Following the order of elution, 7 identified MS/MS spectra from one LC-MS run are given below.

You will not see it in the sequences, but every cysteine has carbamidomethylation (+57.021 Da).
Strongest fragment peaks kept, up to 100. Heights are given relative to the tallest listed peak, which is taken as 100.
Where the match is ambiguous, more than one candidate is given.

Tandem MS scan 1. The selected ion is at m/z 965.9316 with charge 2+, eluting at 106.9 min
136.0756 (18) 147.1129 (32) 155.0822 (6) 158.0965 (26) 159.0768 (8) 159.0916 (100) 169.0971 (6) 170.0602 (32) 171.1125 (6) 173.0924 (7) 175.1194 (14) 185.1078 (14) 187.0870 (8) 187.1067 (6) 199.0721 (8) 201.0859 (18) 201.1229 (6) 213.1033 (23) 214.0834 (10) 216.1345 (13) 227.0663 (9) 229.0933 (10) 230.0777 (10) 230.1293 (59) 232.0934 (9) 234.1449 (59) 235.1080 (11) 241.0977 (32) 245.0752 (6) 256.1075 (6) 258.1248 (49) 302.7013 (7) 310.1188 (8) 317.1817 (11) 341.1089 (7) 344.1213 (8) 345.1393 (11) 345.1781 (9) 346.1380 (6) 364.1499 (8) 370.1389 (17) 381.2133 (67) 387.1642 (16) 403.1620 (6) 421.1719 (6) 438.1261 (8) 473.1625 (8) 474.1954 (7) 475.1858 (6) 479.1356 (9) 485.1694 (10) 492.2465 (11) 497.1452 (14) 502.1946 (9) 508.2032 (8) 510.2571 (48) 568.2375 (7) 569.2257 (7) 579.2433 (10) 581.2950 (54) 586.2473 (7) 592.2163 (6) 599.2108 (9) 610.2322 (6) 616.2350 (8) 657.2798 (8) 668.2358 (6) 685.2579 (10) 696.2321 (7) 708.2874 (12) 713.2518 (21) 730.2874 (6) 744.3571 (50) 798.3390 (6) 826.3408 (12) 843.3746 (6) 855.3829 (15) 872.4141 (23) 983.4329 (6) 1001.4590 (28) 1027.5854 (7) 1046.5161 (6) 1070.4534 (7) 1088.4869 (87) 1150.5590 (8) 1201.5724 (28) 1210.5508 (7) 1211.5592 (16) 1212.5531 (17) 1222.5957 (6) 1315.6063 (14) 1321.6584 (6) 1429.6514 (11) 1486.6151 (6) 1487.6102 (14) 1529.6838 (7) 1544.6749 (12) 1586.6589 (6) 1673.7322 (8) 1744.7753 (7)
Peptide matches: {"WAEDNNLSEQYAEFSK": 0.99}
Molecular formula: C85H119N21O31
Taxon: Caenorhabditis elegans
Measured neutral mass: 1929.849 Da
Residues whose order the peaks leave open: none
Labelled peaks: 136.0756 Y immonium, 147.1129 y1, 159.0916 W immonium, 173.0924 int(AE-CO), 201.0859 int(AE), 201.1229 int(LS), 216.1345 y2-H2O, 227.0663 int(ED-H2O), 229.0933 int(NN), 230.0777 int(DN), 230.1293 a2, 234.1449 y2, 235.1080 int(YA), 245.0752 int(ED), 258.1248 b2, 344.1213 int(DNN), 345.1393 int(SEQ), 346.1380 int(YAE-H2O), 364.1499 int(YAE), 381.2133 y3, 387.1642 b3, 403.1620 int(EQY-H2O), 421.1719 int(EQY), 473.1625 int(EDNN), 474.1954 a4, 492.2465 y4-H2O, 502.1946 b4, 508.2032 int(SEQY), 510.2571 y4, 581.2950 y5, 599.2108 b5-NH3, 616.2350 b5, 713.2518 b6-NH3, 730.2874 b6, 744.3571 y6, 826.3408 b7-NH3, 843.3746 b7, 855.3829 y7-NH3, 872.4141 y7, 983.4329 y8-H2O, 1001.4590 y8, 1088.4869 y9, 1201.5724 y10, 1315.6063 y11, 1429.6514 y12, 1544.6749 y13, 1673.7322 y14, 1744.7753 y15

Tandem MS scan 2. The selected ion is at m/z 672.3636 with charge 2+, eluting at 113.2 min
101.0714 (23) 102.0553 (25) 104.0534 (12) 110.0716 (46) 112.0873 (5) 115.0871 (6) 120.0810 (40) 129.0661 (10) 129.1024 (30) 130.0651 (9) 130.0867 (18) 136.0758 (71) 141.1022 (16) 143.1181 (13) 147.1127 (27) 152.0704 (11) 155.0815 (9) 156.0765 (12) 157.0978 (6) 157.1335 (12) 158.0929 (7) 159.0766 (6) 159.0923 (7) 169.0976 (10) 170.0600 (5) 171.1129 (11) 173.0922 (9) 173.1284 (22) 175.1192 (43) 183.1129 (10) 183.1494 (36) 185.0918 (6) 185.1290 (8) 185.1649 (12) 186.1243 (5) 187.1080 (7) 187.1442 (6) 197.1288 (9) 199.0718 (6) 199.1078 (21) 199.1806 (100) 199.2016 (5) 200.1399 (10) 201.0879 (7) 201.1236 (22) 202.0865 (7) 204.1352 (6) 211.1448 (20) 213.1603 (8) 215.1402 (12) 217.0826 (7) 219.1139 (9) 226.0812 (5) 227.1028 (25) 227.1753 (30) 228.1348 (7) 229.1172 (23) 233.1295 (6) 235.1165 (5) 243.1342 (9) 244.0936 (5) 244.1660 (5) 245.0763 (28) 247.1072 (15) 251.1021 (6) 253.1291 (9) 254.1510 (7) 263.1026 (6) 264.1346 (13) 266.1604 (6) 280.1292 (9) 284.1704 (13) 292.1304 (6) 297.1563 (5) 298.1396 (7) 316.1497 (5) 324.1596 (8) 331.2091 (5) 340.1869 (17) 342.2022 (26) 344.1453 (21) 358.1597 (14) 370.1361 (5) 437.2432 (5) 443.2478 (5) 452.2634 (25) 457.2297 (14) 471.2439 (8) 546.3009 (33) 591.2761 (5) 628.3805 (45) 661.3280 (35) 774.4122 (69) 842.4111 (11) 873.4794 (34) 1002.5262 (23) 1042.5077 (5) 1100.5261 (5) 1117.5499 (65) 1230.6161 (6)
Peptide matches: {"LLDEVLDNTGVR": 0.99}
Molecular formula: C57H98N16O21
Taxon: Caenorhabditis elegans
Measured neutral mass: 1342.713 Da
Residues whose order the peaks leave open: N8-T9, G10-V11
Labelled peaks: 102.0553 E immonium, 112.0873 R-NH3 immonium, 158.0929 y1-NH3, 175.1192 y1, 199.1806 a2, 227.1753 b2, 331.2091 y3, 342.2022 b3, 344.1453 int(DEV), 358.1597 int(LDE), 437.2432 y8^2+, 443.2478 a4, 457.2297 int(LDEV), 471.2439 b4, 546.3009 y5, 661.3280 y6, 774.4122 y7, 873.4794 y8, 1002.5262 y9, 1100.5261 y10-NH3, 1117.5499 y10

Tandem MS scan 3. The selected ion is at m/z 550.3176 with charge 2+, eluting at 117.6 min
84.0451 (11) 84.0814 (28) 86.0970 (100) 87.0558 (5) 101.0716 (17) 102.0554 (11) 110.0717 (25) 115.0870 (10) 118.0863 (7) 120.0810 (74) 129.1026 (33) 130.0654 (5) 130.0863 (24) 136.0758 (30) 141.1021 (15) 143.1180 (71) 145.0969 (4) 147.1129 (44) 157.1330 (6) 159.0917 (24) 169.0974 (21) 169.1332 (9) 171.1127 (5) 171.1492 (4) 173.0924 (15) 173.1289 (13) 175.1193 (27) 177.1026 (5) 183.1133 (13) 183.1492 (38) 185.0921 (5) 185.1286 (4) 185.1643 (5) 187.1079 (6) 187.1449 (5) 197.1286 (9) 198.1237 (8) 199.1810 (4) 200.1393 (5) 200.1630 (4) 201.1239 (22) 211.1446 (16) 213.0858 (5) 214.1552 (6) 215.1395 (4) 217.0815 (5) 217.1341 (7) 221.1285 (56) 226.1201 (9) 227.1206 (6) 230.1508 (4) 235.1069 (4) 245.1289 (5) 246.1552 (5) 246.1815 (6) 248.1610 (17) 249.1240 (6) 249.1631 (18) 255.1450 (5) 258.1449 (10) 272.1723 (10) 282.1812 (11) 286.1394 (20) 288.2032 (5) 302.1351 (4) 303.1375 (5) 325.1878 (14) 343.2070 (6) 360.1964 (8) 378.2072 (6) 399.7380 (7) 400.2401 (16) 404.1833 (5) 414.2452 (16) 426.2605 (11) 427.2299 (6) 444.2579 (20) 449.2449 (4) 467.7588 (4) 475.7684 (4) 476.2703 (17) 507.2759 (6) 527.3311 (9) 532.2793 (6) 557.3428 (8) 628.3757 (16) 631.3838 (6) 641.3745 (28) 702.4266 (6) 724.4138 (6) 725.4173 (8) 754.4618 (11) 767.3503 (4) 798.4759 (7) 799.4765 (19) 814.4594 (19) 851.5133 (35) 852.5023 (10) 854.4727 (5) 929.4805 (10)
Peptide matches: {"TFPLNLAAPR": 0.99}
Molecular formula: C51H82N14O13
Taxon: Caenorhabditis elegans
Measured neutral mass: 1098.621 Da
Residues whose order the peaks leave open: T1-F2
Labelled peaks: 86.0970 L/I immonium, 87.0558 N immonium, 120.0810 F immonium, 175.1193 y1, 221.1285 a2, 249.1240 b2, 255.1450 y2-NH3, 272.1723 y2, 325.1878 int(PLN), 343.2070 y3, 414.2452 y4, 426.2605 y8^2+, 527.3311 y5, 641.3745 y6, 754.4618 y7, 851.5133 y8

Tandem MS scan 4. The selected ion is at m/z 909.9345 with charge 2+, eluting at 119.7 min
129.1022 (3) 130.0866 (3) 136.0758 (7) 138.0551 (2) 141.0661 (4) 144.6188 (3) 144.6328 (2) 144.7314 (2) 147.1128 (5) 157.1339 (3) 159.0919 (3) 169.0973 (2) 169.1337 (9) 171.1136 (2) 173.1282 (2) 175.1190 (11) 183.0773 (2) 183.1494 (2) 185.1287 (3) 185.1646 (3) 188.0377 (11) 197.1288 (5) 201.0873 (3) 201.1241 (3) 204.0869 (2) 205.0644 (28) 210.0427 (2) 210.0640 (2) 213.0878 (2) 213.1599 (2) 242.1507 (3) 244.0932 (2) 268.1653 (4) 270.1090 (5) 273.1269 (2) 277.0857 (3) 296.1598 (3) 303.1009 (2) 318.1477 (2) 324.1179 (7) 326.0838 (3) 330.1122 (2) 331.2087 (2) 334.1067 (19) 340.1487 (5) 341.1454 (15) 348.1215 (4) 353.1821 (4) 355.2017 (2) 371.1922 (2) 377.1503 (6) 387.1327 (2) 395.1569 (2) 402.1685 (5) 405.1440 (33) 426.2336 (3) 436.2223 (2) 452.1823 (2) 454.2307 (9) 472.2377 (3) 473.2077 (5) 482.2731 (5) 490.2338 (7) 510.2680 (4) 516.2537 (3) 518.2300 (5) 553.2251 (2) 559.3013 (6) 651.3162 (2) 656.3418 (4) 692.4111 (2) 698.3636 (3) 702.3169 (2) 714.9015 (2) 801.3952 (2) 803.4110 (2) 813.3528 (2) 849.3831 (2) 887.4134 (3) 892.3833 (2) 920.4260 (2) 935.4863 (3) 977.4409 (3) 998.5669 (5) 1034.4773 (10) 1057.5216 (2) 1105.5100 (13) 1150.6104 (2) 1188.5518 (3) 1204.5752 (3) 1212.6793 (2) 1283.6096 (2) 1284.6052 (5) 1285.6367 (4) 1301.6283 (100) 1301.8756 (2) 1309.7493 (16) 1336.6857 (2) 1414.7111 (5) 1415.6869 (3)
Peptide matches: {"GM[Oxidation]EAIPVAGGAFSNYYR": 0.99}
Molecular formula: C81H119N21O25S
Taxon: Caenorhabditis elegans
Measured neutral mass: 1817.854 Da
Residues whose order the peaks leave open: G1-M2, P6-V7, N14-Y16
Labelled peaks: 136.0758 Y immonium, 141.0661 b2-CH4SO, 157.1339 int(AI-CO), 169.1337 int(PV-CO), 171.1136 int(VA), 175.1190 y1, 183.0773 int(EA-H2O), 185.1287 int(AI), 197.1288 int(PV), 201.0873 int(EA), 205.0644 b2, 268.1653 int(PVA), 270.1090 b3-CH4SO, 277.0857 int(M[Oxidation]E), 330.1122 int(M[Oxidation]EA-H2O), 334.1067 b3, 341.1454 b4-CH4SO, 348.1215 int(M[Oxidation]EA), 377.1503 a4, 387.1327 b4-H2O, 405.1440 b4, 454.2307 b5-CH4SO, 490.2338 a5, 518.2300 b5, 651.3162 y12^2+, 702.3169 y5, 849.3831 y6, 920.4260 y7, 977.4409 y8, 1034.4773 y9, 1105.5100 y10, 1204.5752 b13, 1283.6096 y12-H2O, 1284.6052 y12-NH3, 1301.6283 y12, 1414.7111 y13

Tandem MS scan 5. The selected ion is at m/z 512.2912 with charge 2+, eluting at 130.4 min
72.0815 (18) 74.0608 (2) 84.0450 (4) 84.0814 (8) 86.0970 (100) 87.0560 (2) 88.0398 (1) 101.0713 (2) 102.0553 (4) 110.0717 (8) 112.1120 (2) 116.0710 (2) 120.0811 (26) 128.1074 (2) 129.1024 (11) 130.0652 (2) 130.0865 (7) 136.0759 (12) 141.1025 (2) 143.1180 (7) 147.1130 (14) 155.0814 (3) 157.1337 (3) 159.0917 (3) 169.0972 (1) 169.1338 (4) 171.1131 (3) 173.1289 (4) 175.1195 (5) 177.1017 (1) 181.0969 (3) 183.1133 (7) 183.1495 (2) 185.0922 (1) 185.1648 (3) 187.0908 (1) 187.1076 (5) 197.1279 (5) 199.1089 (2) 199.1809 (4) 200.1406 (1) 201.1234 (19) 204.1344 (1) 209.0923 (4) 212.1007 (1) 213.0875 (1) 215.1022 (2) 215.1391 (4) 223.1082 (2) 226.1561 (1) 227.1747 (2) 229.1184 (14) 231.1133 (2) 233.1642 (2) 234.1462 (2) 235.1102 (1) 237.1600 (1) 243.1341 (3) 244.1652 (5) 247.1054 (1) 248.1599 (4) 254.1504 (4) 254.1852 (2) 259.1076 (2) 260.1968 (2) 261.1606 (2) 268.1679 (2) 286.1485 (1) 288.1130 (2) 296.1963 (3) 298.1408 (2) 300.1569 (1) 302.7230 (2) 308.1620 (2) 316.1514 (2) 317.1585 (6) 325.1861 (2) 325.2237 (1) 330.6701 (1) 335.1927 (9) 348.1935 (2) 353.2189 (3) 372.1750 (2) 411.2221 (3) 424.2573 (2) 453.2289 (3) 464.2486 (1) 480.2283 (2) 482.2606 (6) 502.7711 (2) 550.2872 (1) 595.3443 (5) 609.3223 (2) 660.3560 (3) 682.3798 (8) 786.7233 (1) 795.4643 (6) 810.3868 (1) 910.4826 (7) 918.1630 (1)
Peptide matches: {"LDLSLFSTK": 0.99}
Molecular formula: C47H78N10O15
Taxon: Caenorhabditis elegans
Measured neutral mass: 1022.568 Da
Residues whose order the peaks leave open: none
Labelled peaks: 74.0608 T immonium, 84.0814 K-NH3 immonium, 86.0970 L/I immonium, 88.0398 D immonium, 120.0811 F immonium, 129.1024 y1-H2O, 130.0865 y1-NH3, 147.1130 y1, 201.1234 a2, 229.1184 b2, 233.1642 int(LF-CO), 235.1102 int(FS), 248.1599 y2, 261.1606 int(LF), 298.1408 int(DLS-H2O), 316.1514 int(DLS), 335.1927 y3, 348.1935 int(SLF), 411.2221 b4-H2O, 464.2486 y4-H2O, 482.2606 y4, 595.3443 y5, 682.3798 y6, 795.4643 y7, 910.4826 y8

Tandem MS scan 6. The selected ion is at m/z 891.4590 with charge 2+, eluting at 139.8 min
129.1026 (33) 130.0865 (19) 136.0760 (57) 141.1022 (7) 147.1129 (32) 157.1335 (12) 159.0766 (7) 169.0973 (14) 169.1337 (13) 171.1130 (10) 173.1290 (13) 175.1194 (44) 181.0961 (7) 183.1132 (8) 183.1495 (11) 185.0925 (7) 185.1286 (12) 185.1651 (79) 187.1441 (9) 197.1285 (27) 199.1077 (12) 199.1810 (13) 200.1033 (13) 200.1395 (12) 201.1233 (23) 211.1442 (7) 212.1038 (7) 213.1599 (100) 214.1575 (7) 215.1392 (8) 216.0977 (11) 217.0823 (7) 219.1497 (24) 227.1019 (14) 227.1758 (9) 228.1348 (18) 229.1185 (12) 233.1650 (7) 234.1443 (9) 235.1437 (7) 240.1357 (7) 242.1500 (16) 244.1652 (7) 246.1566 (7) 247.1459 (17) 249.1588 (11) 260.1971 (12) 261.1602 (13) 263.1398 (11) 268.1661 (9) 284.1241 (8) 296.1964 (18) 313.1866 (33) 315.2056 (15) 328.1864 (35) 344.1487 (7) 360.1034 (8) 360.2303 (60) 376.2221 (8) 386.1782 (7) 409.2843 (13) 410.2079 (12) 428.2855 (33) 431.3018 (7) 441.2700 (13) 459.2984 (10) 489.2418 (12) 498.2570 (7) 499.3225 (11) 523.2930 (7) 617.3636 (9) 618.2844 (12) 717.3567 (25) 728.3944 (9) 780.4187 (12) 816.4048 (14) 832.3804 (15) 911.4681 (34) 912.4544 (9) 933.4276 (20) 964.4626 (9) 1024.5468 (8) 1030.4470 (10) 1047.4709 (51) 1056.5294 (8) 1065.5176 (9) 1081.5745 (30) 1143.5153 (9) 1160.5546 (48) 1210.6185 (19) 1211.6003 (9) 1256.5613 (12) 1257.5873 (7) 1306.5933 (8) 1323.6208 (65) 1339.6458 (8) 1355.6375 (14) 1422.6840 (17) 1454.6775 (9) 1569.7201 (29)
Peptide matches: {"VLFVYINTDVEENAR": 0.99}
Molecular formula: C80H124N20O26
Taxon: Caenorhabditis elegans
Measured neutral mass: 1780.903 Da
Residues whose order the peaks leave open: V1-L2, E12-N13
Labelled peaks: 136.0760 Y immonium, 175.1194 y1, 185.1651 a2, 213.1599 b2, 246.1566 y2, 360.2303 b3, 376.2221 int(VYI), 410.2079 int(FVY), 431.3018 a4, 459.2984 b4, 489.2418 y4, 523.2930 int(LFVY), 618.2844 y5, 717.3567 y6, 832.3804 y7, 933.4276 y8, 1030.4470 y9-NH3, 1047.4709 y9, 1160.5546 y10, 1306.5933 y11-NH3, 1323.6208 y11, 1422.6840 y12

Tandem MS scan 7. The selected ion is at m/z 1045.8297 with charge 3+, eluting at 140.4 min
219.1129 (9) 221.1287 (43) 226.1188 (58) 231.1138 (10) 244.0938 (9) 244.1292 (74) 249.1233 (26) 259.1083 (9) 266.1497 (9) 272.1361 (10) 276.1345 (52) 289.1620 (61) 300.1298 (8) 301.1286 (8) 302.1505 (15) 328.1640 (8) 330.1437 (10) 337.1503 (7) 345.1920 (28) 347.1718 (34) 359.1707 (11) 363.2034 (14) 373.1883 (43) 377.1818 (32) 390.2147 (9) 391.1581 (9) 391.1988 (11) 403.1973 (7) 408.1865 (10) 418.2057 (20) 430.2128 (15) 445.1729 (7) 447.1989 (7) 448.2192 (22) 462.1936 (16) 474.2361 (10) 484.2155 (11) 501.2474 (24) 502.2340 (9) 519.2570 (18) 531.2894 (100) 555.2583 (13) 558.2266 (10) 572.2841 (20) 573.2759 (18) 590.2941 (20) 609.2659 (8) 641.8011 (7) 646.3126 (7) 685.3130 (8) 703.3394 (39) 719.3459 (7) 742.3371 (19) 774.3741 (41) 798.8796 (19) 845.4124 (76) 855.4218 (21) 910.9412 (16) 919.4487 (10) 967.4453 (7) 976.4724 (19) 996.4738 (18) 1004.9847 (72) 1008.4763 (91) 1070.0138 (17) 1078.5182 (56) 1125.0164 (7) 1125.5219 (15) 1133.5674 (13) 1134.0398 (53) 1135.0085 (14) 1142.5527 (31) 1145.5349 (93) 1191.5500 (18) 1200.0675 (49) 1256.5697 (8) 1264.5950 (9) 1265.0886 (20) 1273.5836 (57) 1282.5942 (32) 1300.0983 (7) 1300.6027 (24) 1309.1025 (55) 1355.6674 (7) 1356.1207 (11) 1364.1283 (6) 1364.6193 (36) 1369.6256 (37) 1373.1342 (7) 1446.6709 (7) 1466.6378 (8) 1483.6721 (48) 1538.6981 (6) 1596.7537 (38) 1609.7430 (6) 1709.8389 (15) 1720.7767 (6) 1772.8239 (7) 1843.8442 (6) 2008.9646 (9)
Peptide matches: {"AATFQAFDQFGNQLLNSHHYAAGDIENR": 0.99}
Molecular formula: C138H199N41O44
Taxon: Caenorhabditis elegans
Measured neutral mass: 3134.467 Da
Residues whose order the peaks leave open: A1-T3, N27-R28
Labelled peaks: 219.1129 int(AF), 221.1287 int(TF-CO), 226.1188 b3-H2O, 231.1138 int(TF-H2O), 244.0938 int(DQ), 244.1292 b3, 249.1233 int(TF), 266.1497 y4^2+, 272.1361 y2-NH3, 276.1345 int(FQ), 289.1620 y2, 300.1298 int(GNQ), 301.1286 int(HY), 347.1718 int(FQA), 359.1707 int(TFQ-H2O), 363.2034 a4, 373.1883 b4-H2O, 377.1818 int(TFQ), 391.1988 b4, 418.2057 y3, 447.1989 int(QFGN), 448.2192 int(ATFQ), 501.2474 b5-H2O, 502.2340 b5-NH3, 519.2570 b5, 531.2894 y4, 572.2841 b6-H2O, 573.2759 y10^2+, 590.2941 b6, 641.8011 y11^2+, 646.3126 y5, 685.3130 y12^2+, 703.3394 y6, 719.3459 b7-H2O, 742.3371 y13^2+, 774.3741 y7, 798.8796 y14^2+, 845.4124 y8, 855.4218 y15^2+, 910.9412 y16-NH3^2+, 919.4487 y16^2+, 976.4724 y17^2+, 996.4738 y18-NH3^2+, 1004.9847 y18^2+, 1008.4763 y9, 1070.0138 y19-NH3^2+, 1078.5182 y19^2+, 1134.0398 y20-NH3^2+, 1142.5527 y20^2+, 1145.5349 y10, 1191.5500 y21-NH3^2+, 1200.0675 y21^2+, 1264.5950 y11-H2O, 1265.0886 y22-NH3^2+, 1282.5942 y11, 1300.0983 y23-H2O^2+, 1300.6027 y23-NH3^2+, 1309.1025 y23^2+, 1364.1283 y24-H2O^2+, 1364.6193 y24-NH3^2+, 1369.6256 y12, 1373.1342 y24^2+, 1446.6709 y25^2+, 1466.6378 y13-NH3, 1483.6721 y13, 1596.7537 y14, 1709.8389 y15, 2008.9646 y18

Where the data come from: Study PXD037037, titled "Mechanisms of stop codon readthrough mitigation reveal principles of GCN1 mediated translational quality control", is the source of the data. Species listed for the study: Caenorhabditis elegans and Homo sapiens. The protein sample was treated with trypsin for digestion. The instrument was Q Exactive HF, and the fragmentation method was HCD.